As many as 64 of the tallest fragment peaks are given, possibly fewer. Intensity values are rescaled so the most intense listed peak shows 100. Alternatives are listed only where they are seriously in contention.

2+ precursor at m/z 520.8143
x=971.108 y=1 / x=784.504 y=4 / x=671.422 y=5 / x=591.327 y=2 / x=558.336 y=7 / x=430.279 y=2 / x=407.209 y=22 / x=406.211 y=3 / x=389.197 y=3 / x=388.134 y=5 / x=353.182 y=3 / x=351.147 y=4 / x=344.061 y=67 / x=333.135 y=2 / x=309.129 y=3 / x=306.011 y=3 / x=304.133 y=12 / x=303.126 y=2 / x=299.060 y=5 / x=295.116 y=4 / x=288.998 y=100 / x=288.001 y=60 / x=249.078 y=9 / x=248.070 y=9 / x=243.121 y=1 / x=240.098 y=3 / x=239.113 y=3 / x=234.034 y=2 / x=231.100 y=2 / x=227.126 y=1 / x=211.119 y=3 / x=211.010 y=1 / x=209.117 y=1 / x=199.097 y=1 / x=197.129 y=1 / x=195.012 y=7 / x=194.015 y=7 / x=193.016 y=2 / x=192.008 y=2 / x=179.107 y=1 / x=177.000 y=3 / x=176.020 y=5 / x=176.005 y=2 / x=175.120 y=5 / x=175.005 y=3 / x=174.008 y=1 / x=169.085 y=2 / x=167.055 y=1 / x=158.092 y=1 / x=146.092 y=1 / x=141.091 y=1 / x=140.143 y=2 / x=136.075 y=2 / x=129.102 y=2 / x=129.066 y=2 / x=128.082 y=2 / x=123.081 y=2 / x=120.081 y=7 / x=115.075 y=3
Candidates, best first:
1. QQLIQLAAR: 0.90
Mods: none
Bonds covered: 5 of 8
Order not fixed by the main ion series: L6-A8
Peaks accounted for: 558.34 y5, 175.12 y1, 671.42 y6, 784.50 y7, 353.18 b3-NH3, 240.10 b2-NH3, 239.11 b2-H2O, 430.28 y4, 158.09 y1-NH3

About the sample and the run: Sample origin: Synechococcus elongatus PCC 7942 = FACHB-805. Sample conditions: strain: PCC 7942; material: cells; genotype: sucrose export strain (CscB-SPS); extract: streptavidin-enriched biotinylated proteins; comparison: ManS-APEX2 bait versus parent strain without fusion. The proteins were cleaved with trypsin. Instrument for these spectra: Q Exactive. The peak lists were processed by MaxQuant, which moves fragments of known charge to their 1+ m/z.